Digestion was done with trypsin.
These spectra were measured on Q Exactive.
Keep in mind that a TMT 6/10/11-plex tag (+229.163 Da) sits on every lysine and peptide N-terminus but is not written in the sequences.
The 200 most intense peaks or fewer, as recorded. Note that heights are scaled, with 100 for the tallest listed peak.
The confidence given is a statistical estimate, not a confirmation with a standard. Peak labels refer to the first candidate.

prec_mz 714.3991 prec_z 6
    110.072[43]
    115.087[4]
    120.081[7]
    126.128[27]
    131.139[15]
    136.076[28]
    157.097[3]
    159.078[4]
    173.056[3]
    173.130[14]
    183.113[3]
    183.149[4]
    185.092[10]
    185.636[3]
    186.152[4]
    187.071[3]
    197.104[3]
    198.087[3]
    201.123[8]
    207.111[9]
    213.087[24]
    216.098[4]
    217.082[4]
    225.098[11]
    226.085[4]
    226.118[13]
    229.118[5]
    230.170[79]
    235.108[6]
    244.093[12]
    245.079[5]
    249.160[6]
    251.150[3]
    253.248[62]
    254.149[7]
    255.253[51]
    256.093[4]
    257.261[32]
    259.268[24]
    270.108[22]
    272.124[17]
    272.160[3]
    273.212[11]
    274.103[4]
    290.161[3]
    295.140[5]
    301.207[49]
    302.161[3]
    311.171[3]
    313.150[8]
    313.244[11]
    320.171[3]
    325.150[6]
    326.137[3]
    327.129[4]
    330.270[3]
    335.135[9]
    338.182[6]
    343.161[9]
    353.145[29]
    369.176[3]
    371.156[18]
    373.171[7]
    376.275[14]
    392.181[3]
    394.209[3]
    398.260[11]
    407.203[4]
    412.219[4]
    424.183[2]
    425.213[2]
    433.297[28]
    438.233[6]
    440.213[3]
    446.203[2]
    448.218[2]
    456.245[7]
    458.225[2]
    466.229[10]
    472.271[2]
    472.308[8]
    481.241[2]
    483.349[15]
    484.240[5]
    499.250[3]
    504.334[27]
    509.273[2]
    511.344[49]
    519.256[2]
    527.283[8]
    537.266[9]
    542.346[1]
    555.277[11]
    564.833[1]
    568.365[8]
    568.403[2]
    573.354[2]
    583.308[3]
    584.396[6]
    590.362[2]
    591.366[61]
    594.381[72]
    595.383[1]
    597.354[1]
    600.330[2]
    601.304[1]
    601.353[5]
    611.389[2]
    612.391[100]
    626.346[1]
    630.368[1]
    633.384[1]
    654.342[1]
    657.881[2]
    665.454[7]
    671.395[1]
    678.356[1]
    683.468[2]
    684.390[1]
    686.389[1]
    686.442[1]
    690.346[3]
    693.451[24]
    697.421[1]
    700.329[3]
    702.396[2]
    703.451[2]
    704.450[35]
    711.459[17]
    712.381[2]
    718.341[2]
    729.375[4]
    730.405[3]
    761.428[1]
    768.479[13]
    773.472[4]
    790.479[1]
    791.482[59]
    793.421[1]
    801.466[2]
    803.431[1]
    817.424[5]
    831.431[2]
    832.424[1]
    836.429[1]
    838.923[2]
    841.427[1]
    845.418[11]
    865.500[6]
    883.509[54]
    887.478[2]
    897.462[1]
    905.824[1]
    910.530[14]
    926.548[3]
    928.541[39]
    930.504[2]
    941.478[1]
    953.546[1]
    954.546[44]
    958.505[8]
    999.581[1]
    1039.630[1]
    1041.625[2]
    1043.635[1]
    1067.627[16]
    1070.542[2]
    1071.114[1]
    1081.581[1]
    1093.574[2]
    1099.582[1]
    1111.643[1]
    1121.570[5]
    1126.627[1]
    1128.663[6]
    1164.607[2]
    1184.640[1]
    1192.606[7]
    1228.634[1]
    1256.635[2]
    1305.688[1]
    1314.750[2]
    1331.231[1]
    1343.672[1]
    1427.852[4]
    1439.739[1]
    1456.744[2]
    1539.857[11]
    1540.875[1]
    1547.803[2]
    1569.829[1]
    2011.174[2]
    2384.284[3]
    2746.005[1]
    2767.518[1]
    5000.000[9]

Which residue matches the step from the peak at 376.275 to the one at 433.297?
A difference of 57.022 is observed; it matches glycine (G), residue mass 57.021.

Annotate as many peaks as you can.
110.072 imm(H) | 126.128 reporter ion | 131.139 reporter ion | 136.076 imm(Y) | 157.097 internal-VG | 159.078 internal-GT | 173.056 internal-GD | 173.130 internal-TV-CO | 183.113 internal-TV-H2O | 185.092 internal-PD-CO | 187.071 internal-DA | 197.104 internal-HS-CO | 198.087 internal-QS-H2O | 201.123 internal-TV | 207.111 internal-AY-CO | 213.087 internal-PD | 216.098 internal-QS | 217.082 internal-DE-CO | 225.098 internal-HS | 226.118 internal-PQ | 229.118 internal-LD | 230.170 whole tag | 235.108 internal-AY | 244.093 internal-EN | 245.079 internal-DE | 251.150 internal-IH | 254.149 internal-GTL-H2O | 256.093 internal-DGT-H2O | 270.108 internal-PDG | 272.124 internal-VGD | 272.160 internal-GTL | 273.212 a1 | 274.103 internal-DGT | 295.140 internal-PQS-H2O | 301.207 b1 | 313.150 internal-PQS | 320.171 internal-SIH-H2O | 338.182 internal-SIH | 343.161 internal-VGDA | 371.156 internal-PDGT | 373.171 internal-TVGD | 376.275 y1 | 392.181 internal-YLD | 398.260 b2 | 412.219 internal-PQSV | 425.213 internal-SIHS | 433.297 y2 | 472.308 internal-NK | 483.349 a3 | 484.240 internal-PDGTL | 499.250 internal-PQSVS | 504.334 y3 | 511.344 b3 | 555.277 internal-PDGTLA | 564.833 y9(2+) | 573.354 y4-H2O | 583.308 internal-PITVGD | 584.396 a4 | 591.366 y4 | 594.381 b4-H2O | 595.383 b4-H2O M+1 | 601.353 internal-ENK | 612.391 b4 | 657.881 y11(2+) | 683.468 a5 | 686.442 y5-H2O | 693.451 b5-H2O | 697.421 internal-NKPQ | 704.450 y5 | 711.459 b5 | 761.428 y13-H2O(2+) | 768.479 b6 | 773.472 y6-H2O | 791.482 y6 | 865.500 b7-H2O | 883.509 b7 | 887.478 y20(3+) | 910.530 y7-H2O | 926.548 a8 | 928.541 y7 | 954.546 b8 | 1039.630 a9 | 1041.625 y8 | 1067.627 b9 | 1126.627 y17-NH3(2+) | 1128.663 y9 | 1314.750 y11 | 1539.857 y13 | 2011.174 y15 | 2384.284 y18

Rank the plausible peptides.
APITVGDAIPDGTLAYLDEENKPQSVSIHSLSAGK
How sure: 0.90
Also possible: none close

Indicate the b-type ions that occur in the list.
b1, b2, b3, b4, b5, b6, b7, b8 and b9.

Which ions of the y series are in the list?
y1, y2, y3, y4, y5, y6, y7, y8, y9, y11, y13, y15, y18 and y20.

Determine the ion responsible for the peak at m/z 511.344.
The peak at m/z 511.344 is assigned to b3, which represents the first 3 residues (API), charge 1+.